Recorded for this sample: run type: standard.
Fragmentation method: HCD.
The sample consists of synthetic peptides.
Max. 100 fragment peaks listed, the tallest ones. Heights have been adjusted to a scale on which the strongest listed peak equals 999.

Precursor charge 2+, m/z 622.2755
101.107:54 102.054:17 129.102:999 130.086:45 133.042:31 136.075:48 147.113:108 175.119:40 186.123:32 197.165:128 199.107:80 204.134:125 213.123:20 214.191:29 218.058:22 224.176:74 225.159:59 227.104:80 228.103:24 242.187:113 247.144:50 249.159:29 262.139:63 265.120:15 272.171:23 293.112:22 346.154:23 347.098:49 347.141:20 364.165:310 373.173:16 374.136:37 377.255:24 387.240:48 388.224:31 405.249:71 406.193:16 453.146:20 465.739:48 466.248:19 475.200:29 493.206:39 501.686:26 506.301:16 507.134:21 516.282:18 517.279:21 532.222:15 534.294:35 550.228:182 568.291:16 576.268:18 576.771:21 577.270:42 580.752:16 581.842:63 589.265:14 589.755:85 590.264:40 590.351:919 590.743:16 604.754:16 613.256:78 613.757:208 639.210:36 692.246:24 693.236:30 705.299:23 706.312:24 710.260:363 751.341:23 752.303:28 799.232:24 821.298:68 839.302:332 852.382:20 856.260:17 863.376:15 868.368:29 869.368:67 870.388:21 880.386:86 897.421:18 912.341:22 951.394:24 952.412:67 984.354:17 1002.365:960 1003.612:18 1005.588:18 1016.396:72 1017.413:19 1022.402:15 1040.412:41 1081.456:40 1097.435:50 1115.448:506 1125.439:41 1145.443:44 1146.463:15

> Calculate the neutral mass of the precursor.
1242.536 Da [(m/z − 1.00728) × 2].

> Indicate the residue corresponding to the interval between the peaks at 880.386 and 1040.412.
Observed 160.026, residue mass 160.031, matched to cysteine (C) with carbamidomethylation.

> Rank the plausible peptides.
KLYEC[Carbamidomethyl]GEC[Carbamidomethyl]GK (confidence 99%)

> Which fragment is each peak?
101.11 -> a_1 | 102.05 -> immonium E | 129.10 -> y_1-18 | 130.09 -> y_1-17 | 133.04 -> immonium C(cam) | 136.08 -> immonium Y | 147.11 -> y_1 | 186.12 -> y_2-18 | 204.13 -> y_2 | 214.19 -> a_2 | 218.06 -> int. C[Carbamidomethyl]G | 224.18 -> b_2-18 | 225.16 -> b_2-17 | 242.19 -> b_2 | 265.12 -> int. YE-28 | 293.11 -> int. YE | 346.15 -> y_3-18 | 347.14 -> y_3-17 | 364.17 -> y_3 | 377.26 -> a_3 | 387.24 -> b_3-18 | 388.22 -> b_3-17 | 405.25 -> b_3 | 453.15 -> int. YEC[Carbamidomethyl] | 475.20 -> y_4-18 | 493.21 -> y_4 | 501.69 -> y_8^2 | 506.30 -> a_4 | 507.13 -> int. C[Carbamidomethyl]GEC[Carbamidomethyl] | 516.28 -> b_4-18 | 532.22 -> y_5-18 | 534.29 -> b_4 | 550.23 -> y_5 | 613.76 -> precursor-17^2 | 692.25 -> y_6-18 | 693.24 -> y_6-17 | 710.26 -> y_6 | 751.34 -> b_6 | 821.30 -> y_7-18 | 839.30 -> y_7 | 880.39 -> b_7 | 984.35 -> y_8-18 | 1002.37 -> y_8 | 1022.40 -> b_8-18 | 1040.41 -> b_8 | 1097.44 -> b_9 | 1115.45 -> y_9

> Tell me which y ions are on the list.
y1, y2, y3, y4, y5, y6, y7, y8 and y9.

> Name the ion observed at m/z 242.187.
Ion: b_2. m/z: 242.187. Corresponds to the first 2 residues (KL), charge 1+.

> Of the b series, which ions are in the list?
b2, b3, b4, b6, b7, b8 and b9.